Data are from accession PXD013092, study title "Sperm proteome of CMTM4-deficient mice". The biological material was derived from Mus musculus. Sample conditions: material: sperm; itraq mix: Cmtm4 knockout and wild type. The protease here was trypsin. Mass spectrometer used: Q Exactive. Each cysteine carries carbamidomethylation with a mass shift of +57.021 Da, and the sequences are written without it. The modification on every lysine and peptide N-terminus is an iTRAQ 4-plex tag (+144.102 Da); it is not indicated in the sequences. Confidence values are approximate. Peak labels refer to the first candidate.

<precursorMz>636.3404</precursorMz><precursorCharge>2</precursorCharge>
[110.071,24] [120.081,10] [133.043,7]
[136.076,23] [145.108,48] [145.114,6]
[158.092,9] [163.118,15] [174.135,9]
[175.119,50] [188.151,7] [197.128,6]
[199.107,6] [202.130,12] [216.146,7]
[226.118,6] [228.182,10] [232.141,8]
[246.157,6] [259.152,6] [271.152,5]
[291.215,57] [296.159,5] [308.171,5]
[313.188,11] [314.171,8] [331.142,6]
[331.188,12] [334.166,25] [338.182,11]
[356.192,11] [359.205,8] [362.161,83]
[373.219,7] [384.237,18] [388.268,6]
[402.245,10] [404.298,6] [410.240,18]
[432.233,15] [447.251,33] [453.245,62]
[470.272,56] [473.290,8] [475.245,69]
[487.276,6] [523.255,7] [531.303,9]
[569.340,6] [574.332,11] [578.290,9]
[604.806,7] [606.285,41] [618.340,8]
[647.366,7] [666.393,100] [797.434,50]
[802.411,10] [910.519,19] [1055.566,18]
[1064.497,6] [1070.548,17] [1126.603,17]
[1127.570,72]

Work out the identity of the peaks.
175.119 → y1 +R
373.219 → y3 +PT
470.272 → y4 +P
569.340 → y5 +V
666.393 → y6 +P
797.434 → y7 +M
910.519 → y8 +I
1070.548 → y9 +C
202.130 → b1 +G
362.161 → b2 +C
475.245 → b3 +I
606.285 → b4 +M
802.411 → b6 +PV
158.092 → y1-NH3
356.192 → y3-NH3
453.245 → y4-NH3
174.135 → a1
334.166 → a2
447.251 → a3
578.290 → a4
197.128 → int(PV)
199.107 → int(PT)
296.159 → int(PPT)
133.043 → C(cam) immonium
145.108 → cleaved tag

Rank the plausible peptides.
GCIMPVPPTR (very high, 99%)